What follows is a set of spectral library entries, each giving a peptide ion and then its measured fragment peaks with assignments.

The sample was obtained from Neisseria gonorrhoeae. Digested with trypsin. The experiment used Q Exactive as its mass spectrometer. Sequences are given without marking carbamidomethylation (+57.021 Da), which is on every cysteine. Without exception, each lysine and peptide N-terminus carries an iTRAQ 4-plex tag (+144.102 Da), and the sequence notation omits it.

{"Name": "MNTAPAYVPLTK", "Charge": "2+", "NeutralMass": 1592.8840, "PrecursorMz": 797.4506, "ms2": [[602.399, 100, "y4"], [1592.829, 58], [2370.257, 46], [2098.064, 38], [473.230, 32, "b3-H2O"], [233.222, 31], [231.215, 28], [1032.624, 27, "y8"], [562.278, 26, "b4"], [392.263, 25, "y2"], [229.208, 24], [291.215, 18, "y1"], [145.109, 17, "cleaved tag"], [544.268, 16, "b4-H2O"], [518.252, 15], [783.745, 15], [491.241, 14, "b3"], [332.160, 14, "int(PAY)"], [2326.233, 14], [2054.037, 13], [1320.634, 13], [730.373, 10, "b6"], [1207.608, 9], [447.212, 9], [390.192, 9, "b2"], [701.470, 9, "y5"], [276.150, 8, "b1"], [463.247, 7, "a3"], [259.153, 6], [169.097, 6, "int(AP)"], [267.192, 6], [893.432, 6, "b7"], [248.155, 6, "a1"], [505.344, 6, "y3"], [787.916, 6], [490.258, 6], [534.283, 6, "a4"], [768.083, 5], [584.392, 5, "y4-H2O"], [783.414, 5], [403.236, 4], [870.515, 4], [598.312, 4], [136.076, 4, "Imm-Y"], [992.498, 4, "b8"], [431.229, 4, "int(PAYV)"], [1185.126, 3], [1163.609, 3], [707.686, 3], [1011.518, 3], [989.501, 3], [775.432, 3], [982.519, 3], [767.747, 3], [865.439, 3, "a7"], [792.419, 3], [783.074, 3], [858.471, 3], [753.410, 3], [1103.652, 3, "y9"], [1562.822, 3], [467.270, 3], [601.398, 3], [1049.038, 3]]}
Reliability: high, 99%